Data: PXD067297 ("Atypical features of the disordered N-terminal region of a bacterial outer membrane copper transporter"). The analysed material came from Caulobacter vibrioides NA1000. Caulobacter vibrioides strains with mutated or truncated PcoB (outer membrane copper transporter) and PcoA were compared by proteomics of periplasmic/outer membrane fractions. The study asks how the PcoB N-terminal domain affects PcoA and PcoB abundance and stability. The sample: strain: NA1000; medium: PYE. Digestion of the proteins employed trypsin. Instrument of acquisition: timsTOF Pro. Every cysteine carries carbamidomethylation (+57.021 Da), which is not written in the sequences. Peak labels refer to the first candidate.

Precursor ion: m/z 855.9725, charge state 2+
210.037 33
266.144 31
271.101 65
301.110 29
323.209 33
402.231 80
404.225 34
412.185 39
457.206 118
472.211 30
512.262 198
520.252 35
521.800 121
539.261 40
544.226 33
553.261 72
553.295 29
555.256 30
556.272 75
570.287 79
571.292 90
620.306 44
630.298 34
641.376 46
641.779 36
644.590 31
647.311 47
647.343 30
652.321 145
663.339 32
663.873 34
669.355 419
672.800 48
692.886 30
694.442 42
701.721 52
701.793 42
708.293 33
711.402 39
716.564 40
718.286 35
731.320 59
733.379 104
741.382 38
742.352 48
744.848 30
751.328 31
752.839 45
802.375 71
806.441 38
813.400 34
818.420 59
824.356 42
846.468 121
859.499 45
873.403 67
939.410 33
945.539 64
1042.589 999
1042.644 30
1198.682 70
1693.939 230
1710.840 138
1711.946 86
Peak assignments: 404.225: y4, 620.306: y6 +TD, 733.379: y7 +L, 846.468: y8 +L, 945.539: y9 +V, 1042.589: y10 +P, 521.800: y10++, 1198.682: y12 +GV, 663.873: y13++ +Q, 806.441: y16++ +IDG, 570.287: b6, 669.355: b7 +V, 741.382: y15-NH3++, 553.261: b6-NH3, 652.321: b7-NH3
Proposed peptide: VIDGQGVPVLLTDTGAR
Match confidence: near certain, 99%
Calculated monoisotopic mass: 1709.9312 Da | Mass error: -0.4 ppm | From protein: TonB-dependent receptor (CCNA_00185, A0A0H3C662) | Location: 507-523 | Neutral mass: 1709.930 Da | Order taken from the database: I2-G4, T12-D13, T14-R17